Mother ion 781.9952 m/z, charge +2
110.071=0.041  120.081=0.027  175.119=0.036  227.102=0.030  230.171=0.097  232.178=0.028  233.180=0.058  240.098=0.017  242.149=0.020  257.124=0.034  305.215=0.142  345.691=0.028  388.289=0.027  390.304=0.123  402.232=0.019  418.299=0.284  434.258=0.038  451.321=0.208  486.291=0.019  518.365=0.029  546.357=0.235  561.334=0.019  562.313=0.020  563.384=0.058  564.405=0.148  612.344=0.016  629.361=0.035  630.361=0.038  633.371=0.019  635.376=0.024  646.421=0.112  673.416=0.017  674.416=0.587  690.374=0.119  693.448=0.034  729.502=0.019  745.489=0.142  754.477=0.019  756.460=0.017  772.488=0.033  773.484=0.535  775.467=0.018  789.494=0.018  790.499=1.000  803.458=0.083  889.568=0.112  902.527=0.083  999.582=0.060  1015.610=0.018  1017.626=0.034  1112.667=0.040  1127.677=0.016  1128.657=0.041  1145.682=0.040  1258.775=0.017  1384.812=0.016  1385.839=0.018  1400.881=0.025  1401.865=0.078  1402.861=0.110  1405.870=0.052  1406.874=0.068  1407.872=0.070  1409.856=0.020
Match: [TMTpro]-LQQVPELK[TMTpro]
Confidence in the match: secure, 99%
Modified residues: a TMTpro tag on the N-terminus and a TMTpro tag on K8; Chemical formula: C59[13C]14H125N13[15N]4O19; Theoretical neutral mass: 1561.9689 Da; Precursor mass error: +4.5 ppm; Explained intensity: 72%; Bond coverage: 7 of 7; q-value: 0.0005; Taxon: Homo sapiens; Order taken from the database: none
Peaks accounted for: 451.321 -> y1+, 564.405 -> y2+, 693.448 -> y3+, 790.499 -> y4+, 889.568 -> y5+, 1017.626 -> y6+, 1145.682 -> y7+, 418.299 -> b1+, 546.357 -> b2+, 674.416 -> b3+, 773.484 -> b4+, 999.582 -> b6+, 1112.667 -> b7+, 772.488 -> y4-H2O+, 1127.677 -> y7-H2O+, 1128.657 -> y7-NH3+, 756.460 -> b4-NH3+, 390.304 -> a1+, 518.365 -> a2+, 646.421 -> a3+, 745.489 -> a4+, 227.102 -> int(PE), 257.124 -> int(QQ), 305.215 -> intact tag

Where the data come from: The sample was prepared from Homo sapiens. Experimental condition: material: cells. The proteins were cleaved with trypsin. The data were collected using HCD fragmentation.